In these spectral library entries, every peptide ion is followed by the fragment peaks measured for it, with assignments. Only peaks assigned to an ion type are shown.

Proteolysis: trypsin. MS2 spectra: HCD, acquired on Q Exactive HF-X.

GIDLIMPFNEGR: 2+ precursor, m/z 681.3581
120.082 166 imm F
143.120 233 a2
171.115 166 b2
175.121 71 y1
199.183 73 int. LI-CO
201.126 78 int. ID-CO
227.178 68 int. LI
229.121 123 int. ID
232.143 62 y2
286.143 715 b3
342.207 101 int. IDL
360.182 46 y6 2+
371.233 218 a4
399.229 451 b4
417.186 81 y7-NH3 2+
622.302 36 y5
702.328 40 y6-NH3
719.356 999 y6
850.398 901 y7
963.483 376 y8
1076.576 57 y9
1191.594 100 y10
Assignment confidence: 99%